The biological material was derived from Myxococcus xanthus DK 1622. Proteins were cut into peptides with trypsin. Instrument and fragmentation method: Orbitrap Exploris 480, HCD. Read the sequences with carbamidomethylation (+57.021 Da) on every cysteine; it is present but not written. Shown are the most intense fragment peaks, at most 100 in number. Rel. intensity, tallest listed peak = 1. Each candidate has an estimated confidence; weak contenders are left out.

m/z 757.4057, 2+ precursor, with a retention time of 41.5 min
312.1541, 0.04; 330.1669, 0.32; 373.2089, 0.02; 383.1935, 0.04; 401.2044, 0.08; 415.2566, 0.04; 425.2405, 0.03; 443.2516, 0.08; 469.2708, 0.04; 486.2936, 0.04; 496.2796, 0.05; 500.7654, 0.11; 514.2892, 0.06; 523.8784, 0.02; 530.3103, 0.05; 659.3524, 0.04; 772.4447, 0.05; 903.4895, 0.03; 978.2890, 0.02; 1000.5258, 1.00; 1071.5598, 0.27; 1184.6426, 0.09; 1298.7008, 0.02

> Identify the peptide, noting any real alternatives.
SELLAPMLEAQGVR (99%)

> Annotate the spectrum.
y5 at 530.31, y6 at 659.35, y7 at 772.44, y8 at 903.49, y9 at 1000.53, y9²⁺ at 500.77, y10 at 1071.56, y11 at 1184.64, b3 at 330.17, b4 at 443.25, b5 at 514.29, b3-H2O at 312.15, b4-H2O at 425.24, b5-H2O at 496.28, a4 at 415.26, a5 at 486.29

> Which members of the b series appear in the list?
b3, b4 and b5.

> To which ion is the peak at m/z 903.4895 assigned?
For m/z 903.4895, the assignment is y8: the last 8 residues (MLEAQGVR), charge 1+.

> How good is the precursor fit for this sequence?
The computed m/z is 757.4058; the error is therefore -0.1 ppm.

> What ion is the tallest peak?
Ion y9 is the peak at m/z 1000.5258: the last 9 residues (PMLEAQGVR), charge 1+.